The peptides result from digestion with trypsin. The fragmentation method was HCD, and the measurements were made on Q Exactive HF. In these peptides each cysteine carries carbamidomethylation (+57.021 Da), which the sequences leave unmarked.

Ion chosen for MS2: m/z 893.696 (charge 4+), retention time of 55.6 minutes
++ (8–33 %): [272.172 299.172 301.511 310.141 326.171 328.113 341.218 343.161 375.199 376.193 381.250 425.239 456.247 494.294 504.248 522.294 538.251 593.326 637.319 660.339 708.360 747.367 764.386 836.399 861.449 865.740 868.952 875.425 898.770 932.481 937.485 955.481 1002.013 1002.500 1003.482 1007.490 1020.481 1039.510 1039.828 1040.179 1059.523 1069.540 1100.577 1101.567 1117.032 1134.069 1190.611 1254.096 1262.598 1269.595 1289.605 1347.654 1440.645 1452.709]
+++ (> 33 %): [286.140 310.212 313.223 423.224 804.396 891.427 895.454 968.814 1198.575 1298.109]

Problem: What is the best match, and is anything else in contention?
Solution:
1. AVGIDPDPLVAQYDDEHGGRPAPTPAAPLFEAER 0.99

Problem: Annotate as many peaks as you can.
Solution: y24(2+) 1298.109, int(GID) 286.140, a4 313.223, y27(3+) 968.814, y22(2+) 1198.575, int(PLV) 310.212, int(PDPL) 423.224, y7 861.449, y25(2+) 1347.654, y21(2+) 1117.032, y20(2+) 1059.523, int(PDPLV) 522.294, y19(2+) 1002.013, y18(2+) 937.485, y10 1100.577, int(VAQ) 299.172, int(DPD) 328.113, y23-NH3(2+) 1254.096, b5 456.247, y29(3+) 1039.510, y17(2+) 868.952, int(IDP) 326.171, y23(2+) 1262.598, y3 375.199, int(DPLV) 425.239, y4 504.248, int(PLVA) 381.250, y27(2+) 1452.709, y24(3+) 865.740, b4 341.218, int(PDP) 310.141, b8-H2O 747.367, int(PDPLVA) 593.326, y25(3+) 898.770, y6 764.386, y8 932.481, y24-NH3(2+) 1289.605

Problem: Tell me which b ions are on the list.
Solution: b4 and b5.

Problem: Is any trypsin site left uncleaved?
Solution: No, none.

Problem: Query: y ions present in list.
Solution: y3, y4, y6, y7, y8, y10, y17, y18, y19, y20, y21, y22, y23, y24, y25, y27 and y29.